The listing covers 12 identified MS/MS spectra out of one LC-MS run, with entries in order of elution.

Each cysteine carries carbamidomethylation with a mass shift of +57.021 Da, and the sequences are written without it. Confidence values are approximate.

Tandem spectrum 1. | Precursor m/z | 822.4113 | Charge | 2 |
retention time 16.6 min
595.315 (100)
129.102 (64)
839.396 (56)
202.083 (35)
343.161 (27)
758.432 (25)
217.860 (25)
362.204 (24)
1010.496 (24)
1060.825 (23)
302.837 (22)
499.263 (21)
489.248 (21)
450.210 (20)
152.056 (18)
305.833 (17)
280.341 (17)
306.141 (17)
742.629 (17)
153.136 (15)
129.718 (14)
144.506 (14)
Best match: SGGVSFAAKPQDHSQK
Probability: 90%
Protein: Large ribosomal subunit protein uL4 (rplD, B4F1I5); Precursor neutral mass: 1642.808 Da
Peaks accounted for:
| m/z | ion |
|---|---|
| 129.102 | y(1)-H2O |
| 202.083 | b(3) |
| 362.204 | y(3) |
| 499.263 | y(4) |
| 839.396 | y(7) |

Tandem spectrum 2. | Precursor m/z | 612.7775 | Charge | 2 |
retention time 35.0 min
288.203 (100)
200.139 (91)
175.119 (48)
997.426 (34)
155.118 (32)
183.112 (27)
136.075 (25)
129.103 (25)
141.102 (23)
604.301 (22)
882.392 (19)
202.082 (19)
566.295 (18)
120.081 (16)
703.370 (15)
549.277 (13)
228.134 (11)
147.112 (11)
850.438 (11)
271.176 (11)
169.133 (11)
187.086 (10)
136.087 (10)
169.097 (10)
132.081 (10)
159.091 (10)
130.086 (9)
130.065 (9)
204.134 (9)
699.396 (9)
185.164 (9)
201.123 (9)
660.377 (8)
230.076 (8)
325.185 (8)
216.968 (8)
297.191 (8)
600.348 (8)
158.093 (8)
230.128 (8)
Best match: NIDSNDYDIR
Probability: 99%
Protein: site-specific DNA-methyltransferase (adenine-specific) (PMI3142, B4F0V5); Precursor neutral mass: 1223.540 Da
Peaks accounted for:
| m/z | ion |
|---|---|
| 136.075 | imm. Y |
| 158.093 | y(1)-NH3 |
| 175.119 | y(1) |
| 200.139 | a(2) |
| 202.082 | int(SN) |
| 228.134 | b(2) |
| 230.076 | int(ND) |
| 271.176 | y(2)-NH3 |
| 288.203 | y(2) |
| 566.295 | y(4) |
| 882.392 | y(7) |
| 997.426 | y(8) |

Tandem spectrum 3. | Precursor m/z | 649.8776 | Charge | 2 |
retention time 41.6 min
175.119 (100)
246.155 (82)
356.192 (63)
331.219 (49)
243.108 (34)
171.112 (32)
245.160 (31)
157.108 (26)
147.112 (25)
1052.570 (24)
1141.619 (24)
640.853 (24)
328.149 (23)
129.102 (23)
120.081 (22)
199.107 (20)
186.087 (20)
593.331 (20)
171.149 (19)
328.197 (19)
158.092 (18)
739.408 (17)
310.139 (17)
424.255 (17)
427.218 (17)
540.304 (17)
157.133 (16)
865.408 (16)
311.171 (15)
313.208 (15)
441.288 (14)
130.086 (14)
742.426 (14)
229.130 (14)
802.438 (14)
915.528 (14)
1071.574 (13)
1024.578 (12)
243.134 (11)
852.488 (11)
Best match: IPTEVLVTDRR
Probability: 90%
Protein: Type VI secretion system contractile sheath large subunit (PMI0748, B4ET60); Precursor neutral mass: 1297.741 Da
Peaks accounted for:
| m/z | ion |
|---|---|
| 157.108 | y(1)-H2O |
| 158.092 | y(1)-NH3 |
| 175.119 | y(1) |
| 310.139 | int(PTE-H2O) |
| 313.208 | y(2)-H2O |
| 328.149 | int(PTE) |
| 331.219 | y(2) |
| 427.218 | int(PTEV) |
| 540.304 | b(5) |
| 593.331 | y(10)^2 |
| 742.426 | y(6)-NH3 |
| 1071.574 | y(9)-NH3 |
Probably co-isolated: RPEITAAIAEAR, 2+, precursor 649.36. Ions: y(2) 246.155, b(7) 739.408, y(8) 802.438, b(8) 852.488, y(9) 915.528, b(10) 1052.570, y(11) 1141.619

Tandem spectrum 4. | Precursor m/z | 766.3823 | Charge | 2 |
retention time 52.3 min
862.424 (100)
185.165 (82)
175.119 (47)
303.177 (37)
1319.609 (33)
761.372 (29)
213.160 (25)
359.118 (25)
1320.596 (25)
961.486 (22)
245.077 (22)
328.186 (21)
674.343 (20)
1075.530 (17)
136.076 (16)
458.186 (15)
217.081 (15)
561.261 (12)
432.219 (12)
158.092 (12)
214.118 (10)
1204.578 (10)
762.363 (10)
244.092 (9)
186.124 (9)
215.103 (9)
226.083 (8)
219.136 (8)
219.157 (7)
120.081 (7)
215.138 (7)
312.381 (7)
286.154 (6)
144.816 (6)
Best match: IVDENVTSLEEQR
Probability: 99%
Protein: tRNA U34 carboxymethyltransferase (cmoB, B4ETP0); Precursor neutral mass: 1530.750 Da
Peaks accounted for:
| m/z | ion |
|---|---|
| 158.092 | y(1)-NH3 |
| 175.119 | y(1) |
| 185.165 | a(2) |
| 186.124 | int(NV-CO) |
| 213.160 | b(2) |
| 214.118 | int(NV) |
| 215.103 | int(VD) |
| 217.081 | int(DE-CO) |
| 226.083 | int(EN-H2O) |
| 244.092 | int(EN) |
| 245.077 | int(DE) |
| 286.154 | y(2)-NH3 |
| 303.177 | y(2) |
| 328.186 | b(3) |
| 359.118 | int(DEN) |
| 432.219 | y(3) |
| 458.186 | int(VDEN) |
| 561.261 | y(4) |
| 674.343 | y(5) |
| 761.372 | y(6) |
| 862.424 | y(7) |
| 961.486 | y(8) |
| 1075.530 | y(9) |
| 1204.578 | y(10) |
| 1319.609 | y(11) |

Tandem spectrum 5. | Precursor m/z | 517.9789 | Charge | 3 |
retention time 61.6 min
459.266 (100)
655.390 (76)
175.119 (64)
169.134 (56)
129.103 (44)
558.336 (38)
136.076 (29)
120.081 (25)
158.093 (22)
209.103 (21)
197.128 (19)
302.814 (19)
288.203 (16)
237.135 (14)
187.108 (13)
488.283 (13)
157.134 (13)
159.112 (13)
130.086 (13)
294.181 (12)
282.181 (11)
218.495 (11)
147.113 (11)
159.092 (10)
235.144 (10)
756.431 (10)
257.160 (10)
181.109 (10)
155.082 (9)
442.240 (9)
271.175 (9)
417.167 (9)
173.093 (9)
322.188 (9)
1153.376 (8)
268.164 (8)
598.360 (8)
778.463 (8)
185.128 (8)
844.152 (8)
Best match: VSIKGPLTTPVGGGIR
Probability: 90%
Protein: Isocitrate dehydrogenase [NADP] (icd, B4EVG5); Precursor neutral mass: 1550.915 Da
Peaks accounted for:
| m/z | ion |
|---|---|
| 155.082 | int(GP) |
| 158.093 | y(1)-NH3 |
| 159.112 | a(2) |
| 169.134 | int(PV-CO) |
| 175.119 | y(1) |
| 187.108 | b(2) |
| 197.128 | int(PV) |
| 268.164 | int(GPL) |
| 271.175 | y(2)-NH3 |
| 282.181 | b(3)-H2O |
| 288.203 | y(2) |
| 442.240 | y(5)-NH3 |
| 459.266 | y(5) |
| 558.336 | y(6) |
| 655.390 | y(7) |
| 756.431 | y(8) |

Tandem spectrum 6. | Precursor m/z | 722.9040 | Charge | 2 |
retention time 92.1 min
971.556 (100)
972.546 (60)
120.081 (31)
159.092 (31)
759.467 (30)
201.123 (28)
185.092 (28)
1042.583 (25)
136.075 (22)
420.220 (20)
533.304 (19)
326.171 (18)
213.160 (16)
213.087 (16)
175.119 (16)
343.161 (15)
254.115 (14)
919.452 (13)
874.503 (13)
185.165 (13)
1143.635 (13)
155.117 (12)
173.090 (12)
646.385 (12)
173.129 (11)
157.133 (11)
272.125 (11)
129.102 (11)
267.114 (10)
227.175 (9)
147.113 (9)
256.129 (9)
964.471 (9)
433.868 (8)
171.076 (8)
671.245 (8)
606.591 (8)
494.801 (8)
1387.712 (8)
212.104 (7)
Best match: LSTTAPDLILTGSR
Probability: 99%
Protein: Iron ABC transporter, substrate-binding protein (PMI2957, B4EZW8); Precursor neutral mass: 1443.793 Da
Peaks accounted for:
| m/z | ion |
|---|---|
| 173.129 | a(2) |
| 175.119 | y(1) |
| 201.123 | b(2) |
| 326.171 | int(PDL) |
| 420.220 | y(4) |
| 533.304 | y(5) |
| 646.385 | y(6) |
| 759.467 | y(7) |
| 874.503 | y(8) |
| 971.556 | y(9) |
| 1042.583 | y(10) |
| 1143.635 | y(11) |

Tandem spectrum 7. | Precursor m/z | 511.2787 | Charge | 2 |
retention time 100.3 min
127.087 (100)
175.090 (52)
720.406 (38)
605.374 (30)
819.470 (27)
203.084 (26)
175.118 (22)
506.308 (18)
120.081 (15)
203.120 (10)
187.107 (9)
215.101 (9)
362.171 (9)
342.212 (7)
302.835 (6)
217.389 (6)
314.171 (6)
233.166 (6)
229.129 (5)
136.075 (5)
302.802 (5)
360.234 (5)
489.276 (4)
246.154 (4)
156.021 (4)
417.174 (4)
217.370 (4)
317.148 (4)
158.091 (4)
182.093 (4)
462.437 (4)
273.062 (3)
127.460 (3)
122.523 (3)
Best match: AMVDVFLAR
Probability: 99%
Protein: Serine hydroxymethyltransferase (glyA, B4EZV5); Precursor neutral mass: 1020.543 Da
Peaks accounted for:
| m/z | ion |
|---|---|
| 120.081 | imm. F |
| 158.091 | y(1)-NH3 |
| 175.090 | a(2) |
| 175.118 | y(1) |
| 187.107 | int(VD-CO) |
| 203.084 | b(2) |
| 215.101 | int(VD) |
| 229.129 | y(2)-NH3 |
| 246.154 | y(2) |
| 314.171 | int(VDV) |
| 342.212 | y(3)-NH3 |
| 362.171 | int(DVF) |
| 417.174 | b(4) |
| 489.276 | y(4)-NH3 |
| 506.308 | y(4) |
| 605.374 | y(5) |
| 720.406 | y(6) |
| 819.470 | y(7) |

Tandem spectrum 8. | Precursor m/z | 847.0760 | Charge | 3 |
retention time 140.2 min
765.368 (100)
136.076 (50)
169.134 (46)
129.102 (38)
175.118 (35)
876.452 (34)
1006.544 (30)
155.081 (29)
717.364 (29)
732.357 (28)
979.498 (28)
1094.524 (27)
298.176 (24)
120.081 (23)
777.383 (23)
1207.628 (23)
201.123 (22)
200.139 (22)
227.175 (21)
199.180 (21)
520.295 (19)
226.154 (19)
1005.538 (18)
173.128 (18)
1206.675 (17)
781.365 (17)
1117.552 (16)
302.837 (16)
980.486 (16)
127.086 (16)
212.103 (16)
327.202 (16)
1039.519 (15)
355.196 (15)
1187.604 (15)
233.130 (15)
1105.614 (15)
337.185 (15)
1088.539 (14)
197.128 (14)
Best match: AKEDNIEM[+15.9949]QGTVLDTLPNTMFR
Probability: 90%
Protein: Translation initiation factor IF-1 (infA, B4EV84); Precursor neutral mass: 2538.206 Da
Peaks accounted for:
| m/z | ion |
|---|---|
| 120.081 | imm. F |
| 175.118 | y(1) |
| 200.139 | b(2) |
| 765.368 | y(6) |
| 979.498 | y(8) |
| 1094.524 | y(9) |
Probably co-isolated: RYIESQVYQSVVENLASEQAAR, 3+, precursor 847.43. Ions: y(7) 732.357, b(6) 777.383, b(7) 876.452, b(8) 1039.519, y(11) 1187.604

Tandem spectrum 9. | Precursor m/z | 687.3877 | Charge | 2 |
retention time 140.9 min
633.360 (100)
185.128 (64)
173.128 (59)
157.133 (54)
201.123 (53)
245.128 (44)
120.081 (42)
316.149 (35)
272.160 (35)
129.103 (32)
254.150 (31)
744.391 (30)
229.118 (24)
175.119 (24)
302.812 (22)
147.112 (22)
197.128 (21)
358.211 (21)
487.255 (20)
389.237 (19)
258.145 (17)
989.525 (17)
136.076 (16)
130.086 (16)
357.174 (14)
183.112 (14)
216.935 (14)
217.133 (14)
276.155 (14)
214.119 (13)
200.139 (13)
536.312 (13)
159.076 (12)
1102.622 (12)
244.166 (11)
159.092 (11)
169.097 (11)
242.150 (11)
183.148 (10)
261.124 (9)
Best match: LASLDIQPFLEK
Probability: 99%
Protein: Periplasmic chaperone PpiD (ppiD, B4EU57); Precursor neutral mass: 1372.761 Da
Peaks accounted for:
| m/z | ion |
|---|---|
| 120.081 | imm. F |
| 129.103 | y(1)-H2O |
| 130.086 | y(1)-NH3 |
| 147.112 | y(1) |
| 157.133 | a(2) |
| 159.076 | int(AS) |
| 173.128 | int(SL-CO) |
| 183.112 | int(SL-H2O) |
| 185.128 | b(2) |
| 201.123 | int(SL) |
| 217.133 | int(PF-CO) |
| 229.118 | int(LD) |
| 242.150 | int(IQ) |
| 244.166 | a(3) |
| 245.128 | int(PF) |
| 254.150 | b(3)-H2O |
| 258.145 | y(2)-H2O |
| 272.160 | b(3) |
| 276.155 | y(2) |
| 316.149 | int(SLD) |
| 357.174 | int(DIQ) |
| 358.211 | int(PFL) |
| 389.237 | y(3) |
| 487.255 | int(PFLE) |
| 536.312 | y(4) |
| 633.360 | y(5) |
| 744.391 | y(6)-NH3 |
| 989.525 | y(8) |
| 1102.622 | y(9) |

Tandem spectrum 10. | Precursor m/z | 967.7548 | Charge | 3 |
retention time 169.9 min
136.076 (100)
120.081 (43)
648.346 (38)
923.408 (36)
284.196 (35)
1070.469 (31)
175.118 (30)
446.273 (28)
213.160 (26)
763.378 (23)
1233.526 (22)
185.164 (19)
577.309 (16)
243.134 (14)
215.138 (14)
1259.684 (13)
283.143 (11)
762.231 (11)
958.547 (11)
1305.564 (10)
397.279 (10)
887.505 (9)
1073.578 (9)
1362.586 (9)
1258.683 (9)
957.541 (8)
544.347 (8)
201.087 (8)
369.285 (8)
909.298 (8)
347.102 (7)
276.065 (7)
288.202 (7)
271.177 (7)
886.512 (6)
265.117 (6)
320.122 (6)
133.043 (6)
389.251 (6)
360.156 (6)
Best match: LVALFGCGDQEDYAEYFCDAMGTIR
Probability: 99%
Protein: Flavodoxin (fldA, B4EV75); Precursor neutral mass: 2900.243 Da
Peaks accounted for:
| m/z | ion |
|---|---|
| 120.081 | imm. F |
| 133.043 | imm. C(cam) |
| 136.076 | imm. Y |
| 175.118 | y(1) |
| 185.164 | a(2) |
| 201.087 | int(AE) |
| 213.160 | b(2) |
| 215.138 | int(TI) |
| 271.177 | y(2)-NH3 |
| 276.065 | int(CD) |
| 284.196 | b(3) |
| 288.202 | y(2) |
| 347.102 | int(CDA) |
| 369.285 | a(4) |
| 389.251 | y(3) |
| 397.279 | b(4) |
| 446.273 | y(4) |
| 544.347 | b(5) |
| 577.309 | y(5) |
| 648.346 | y(6) |
| 763.378 | y(7) |
| 923.408 | y(8) |
| 1070.469 | y(9) |
| 1233.526 | y(10) |
| 1305.564 | b(12) |
| 1362.586 | y(11) |

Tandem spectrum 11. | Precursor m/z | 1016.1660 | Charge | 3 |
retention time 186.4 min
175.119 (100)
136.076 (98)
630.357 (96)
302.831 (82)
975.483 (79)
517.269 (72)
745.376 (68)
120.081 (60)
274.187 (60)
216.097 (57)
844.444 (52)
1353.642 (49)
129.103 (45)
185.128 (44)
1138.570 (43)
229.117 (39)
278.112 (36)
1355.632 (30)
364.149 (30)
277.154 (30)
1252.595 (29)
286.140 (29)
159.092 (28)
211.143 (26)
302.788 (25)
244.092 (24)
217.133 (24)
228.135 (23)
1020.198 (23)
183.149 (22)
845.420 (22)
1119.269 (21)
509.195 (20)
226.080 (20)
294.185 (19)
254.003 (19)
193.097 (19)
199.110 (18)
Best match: GYGVDAVAEYLISQNITNYMVDIGGEVR
Probability: 90%
Protein: FAD:protein FMN transferase (apbE, B4EUU0); Precursor neutral mass: 3045.476 Da
Peaks accounted for:
| m/z | ion |
|---|---|
| 136.076 | imm. Y |
| 175.119 | y(1) |
| 193.097 | a(2) |
| 216.097 | int(SQ) |
| 226.080 | int(GGE-H2O) |
| 228.135 | int(NI) |
| 229.117 | int(DI) |
| 244.092 | int(GGE) |
| 274.187 | y(2) |
| 277.154 | int(YL) |
| 278.112 | b(3) |
| 286.140 | int(VDA) |
| 364.149 | int(AEY) |
| 517.269 | y(5) |
| 630.357 | y(6) |
| 745.376 | y(7) |
| 844.444 | y(8) |
| 975.483 | y(9) |
| 1138.570 | y(10) |
| 1252.595 | y(11) |
| 1353.642 | y(12) |

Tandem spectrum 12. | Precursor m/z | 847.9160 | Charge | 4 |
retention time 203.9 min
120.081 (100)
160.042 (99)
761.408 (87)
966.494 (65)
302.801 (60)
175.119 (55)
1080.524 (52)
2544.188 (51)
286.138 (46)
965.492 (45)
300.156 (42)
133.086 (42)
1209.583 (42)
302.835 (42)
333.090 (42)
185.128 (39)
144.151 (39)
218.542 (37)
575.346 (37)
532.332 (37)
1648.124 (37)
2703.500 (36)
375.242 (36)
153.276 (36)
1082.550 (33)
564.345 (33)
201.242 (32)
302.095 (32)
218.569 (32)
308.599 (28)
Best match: NAQGELEIQVGDEIDVALDAVEDGFGETVLSR
Probability: 90%
Protein: 30S ribosomal protein S1 (rpsA, B4ET27); Precursor neutral mass: 3387.635 Da
Peaks accounted for:
| m/z | ion |
|---|---|
| 120.081 | imm. F |
| 175.119 | y(1) |
| 286.138 | int(DVA) |
| 300.156 | int(GEL) |
| 302.095 | int(GDE) |
| 375.242 | y(3) |
| 575.346 | y(5) |
| 761.408 | y(7) |
| 965.492 | y(9) |
| 1080.524 | y(10) |
| 1082.550 | b(10) |
| 1209.583 | y(11) |

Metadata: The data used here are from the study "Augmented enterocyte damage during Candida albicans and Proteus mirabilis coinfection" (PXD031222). The study's record names Candida albicans and Proteus mirabilis HI4320. Conditions of this sample: strain: HI4320; medium: KBM cell culture medium; treatment: none (unconditioned medium); time: 5 h. Digestion of the proteins employed trypsin. Data acquired on Q Exactive HF.